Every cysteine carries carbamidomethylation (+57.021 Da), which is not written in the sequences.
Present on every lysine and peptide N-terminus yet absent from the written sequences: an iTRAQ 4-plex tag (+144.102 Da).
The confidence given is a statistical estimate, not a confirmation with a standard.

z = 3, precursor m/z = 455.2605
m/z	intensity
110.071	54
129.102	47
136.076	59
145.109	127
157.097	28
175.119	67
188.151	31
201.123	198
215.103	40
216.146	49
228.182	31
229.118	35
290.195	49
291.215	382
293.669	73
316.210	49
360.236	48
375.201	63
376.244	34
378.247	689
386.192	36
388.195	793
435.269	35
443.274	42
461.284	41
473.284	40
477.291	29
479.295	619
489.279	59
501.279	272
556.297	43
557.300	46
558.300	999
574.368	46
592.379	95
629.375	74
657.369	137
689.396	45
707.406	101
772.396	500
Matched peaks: y1 = 291.215; y2 = 378.247; y3 = 479.295; y4 = 592.379; y5 = 707.406; b1 = 216.146; b3 = 388.195; b4 = 501.279; b5 = 558.300; b6 = 657.369; b7 = 772.396; y2-H2O = 360.236; y3-H2O = 461.284; y4-H2O = 574.368; y5-H2O = 689.396; a1 = 188.151; a4 = 473.284; a6 = 629.375; internal GV-CO = 129.102; internal GV = 157.097; internal DL-CO = 201.123; internal VD = 215.103; internal DL = 229.118; tag ion = 145.109
Sequence: AGDLGVDLTSK - 0.99
Calculated mass: 1362.7598 Da
Precursor error: -0.1 ppm
Intensity explained: 88%
From protein: Electron transfer flavoprotein subunit beta (Etfb, Q9DCW4)
Organism: Mus musculus
Measured neutral mass: 1362.760 Da
Order not fixed by the main ion series: G2-D3

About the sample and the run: Source species: Mus musculus. Sample conditions: material: sperm; itraq mix: Cmtm4 knockout and wild type. The proteins underwent trypsin digestion. Acquired on Q Exactive.